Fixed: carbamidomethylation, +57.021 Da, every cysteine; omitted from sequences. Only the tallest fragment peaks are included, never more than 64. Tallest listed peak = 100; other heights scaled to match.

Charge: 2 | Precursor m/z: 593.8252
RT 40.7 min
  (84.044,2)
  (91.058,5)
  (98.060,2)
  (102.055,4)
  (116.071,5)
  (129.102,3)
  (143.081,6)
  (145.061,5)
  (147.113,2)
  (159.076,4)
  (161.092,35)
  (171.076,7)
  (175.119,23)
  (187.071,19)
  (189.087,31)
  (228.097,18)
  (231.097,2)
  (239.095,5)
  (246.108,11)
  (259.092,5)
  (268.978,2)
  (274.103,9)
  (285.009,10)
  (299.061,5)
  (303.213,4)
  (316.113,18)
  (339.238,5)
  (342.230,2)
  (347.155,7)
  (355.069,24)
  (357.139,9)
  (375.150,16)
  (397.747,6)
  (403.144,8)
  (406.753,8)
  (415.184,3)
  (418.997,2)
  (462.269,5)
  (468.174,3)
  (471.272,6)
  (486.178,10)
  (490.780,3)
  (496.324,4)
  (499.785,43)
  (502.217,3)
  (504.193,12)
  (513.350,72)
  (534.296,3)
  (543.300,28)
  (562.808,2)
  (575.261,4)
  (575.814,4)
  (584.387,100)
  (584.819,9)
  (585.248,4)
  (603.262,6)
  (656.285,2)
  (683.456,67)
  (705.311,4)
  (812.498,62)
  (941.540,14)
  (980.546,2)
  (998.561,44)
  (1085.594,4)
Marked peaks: 175.119 [y1 +R], 303.213 [y2 +K], 513.350 [y4 +PL], 584.387 [y5 +A], 683.456 [y6 +V], 342.230 [y6++], 812.498 [y7 +E], 406.753 [y7++], 941.540 [y8 +E], 471.272 [y8++], 998.561 [y9 +G], 499.785 [y9++], 1085.594 [y10 +S], 543.300 [y10++], 189.087 [b2 +TS], 246.108 [b3 +G], 375.150 [b4 +E], 504.193 [b5 +E], 603.262 [b6 +V], 496.324 [y4-NH3], 397.747 [y7-H2O++], 462.269 [y8-H2O++], 980.546 [y9-H2O], 490.780 [y9-H2O++], 534.296 [y10-H2O++], 171.076 [b2-H2O], 228.097 [b3-H2O], 357.139 [b4-H2O], 486.178 [b5-H2O], 585.248 [b6-H2O], 656.285 [b7-H2O], 161.092 [a2], 347.155 [a4], 584.819 [parent-H2O++], 145.061 [int(SG)], 159.076 [int(GE-CO)], 187.071 [int(GE)], 231.097 [int(EE-CO)], 259.092 [int(EE)], 274.103 [int(SGE)], 316.113 [int(GEE)], 339.238 [int(PLK)], 403.144 [int(SGEE)], 415.184 [int(GEEV)], 84.044 [Imm-E-H2O], 102.055 [Imm-E]
Sequences that fit:
* TSGEEVAPLKR	secure
PTMs: none
Molecular formula: C50H87N15O18
Backbone bonds with an ion: 9 of 10
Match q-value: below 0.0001
Protein: Succinate dehydrogenase flavoprotein subunit (sdhA, Q9I3D5)
Residues: 453-463
Protein's organism: Pseudomonas aeruginosa
Measured neutral mass: 1185.636 Da
Residues the ladder does not order: P8-L9

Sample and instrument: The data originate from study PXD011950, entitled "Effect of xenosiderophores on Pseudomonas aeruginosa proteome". The sample under study is from Pseudomonas aeruginosa PAO1. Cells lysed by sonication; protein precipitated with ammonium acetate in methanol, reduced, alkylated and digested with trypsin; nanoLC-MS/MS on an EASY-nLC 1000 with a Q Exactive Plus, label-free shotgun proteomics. Conditions of this sample: strain: PAO1; material: cell lysate; medium: iron-starvation medium. Protease: trypsin.